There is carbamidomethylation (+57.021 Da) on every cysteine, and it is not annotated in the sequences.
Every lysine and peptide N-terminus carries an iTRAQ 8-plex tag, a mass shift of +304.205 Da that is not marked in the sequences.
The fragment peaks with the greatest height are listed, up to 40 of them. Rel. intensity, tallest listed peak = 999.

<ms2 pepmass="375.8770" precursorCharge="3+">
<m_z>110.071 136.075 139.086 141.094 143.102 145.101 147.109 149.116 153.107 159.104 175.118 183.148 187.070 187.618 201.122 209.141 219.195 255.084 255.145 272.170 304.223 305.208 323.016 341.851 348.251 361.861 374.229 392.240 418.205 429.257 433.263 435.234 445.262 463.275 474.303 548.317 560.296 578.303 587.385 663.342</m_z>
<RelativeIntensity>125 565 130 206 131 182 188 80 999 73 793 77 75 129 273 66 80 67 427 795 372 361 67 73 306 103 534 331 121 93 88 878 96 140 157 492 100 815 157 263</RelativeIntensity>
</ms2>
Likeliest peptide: SADIYPR, 0.99
Molecular formula: C43[13C]7H80N13[15N]O15; Calculated mass: 1124.6133 Da; From protein: Photosystem II extrinsic protein V (psbV, A0T0C6); Position in protein: 123-129; Protein's organism: Phaeodactylum tricornutum; Observed mass: 1124.609 Da
Fragment assignments:
Imm-Y 136.08
y_1 175.12
internal AD 187.07
y_2-NH3 255.15
y_2 272.17
whole tag 305.21
b_1 392.24
y_3-NH3 418.21
y_3 435.23
b_2-H2O 445.26
b_2 463.28
y_4 548.32
b_3-H2O 560.30
b_3 578.30
y_5 663.34

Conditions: The sample comes from Phaeodactylum tricornutum. The sample: material: cells. Proteolysis: trypsin. Spectrometer: LTQ Orbitrap Velos.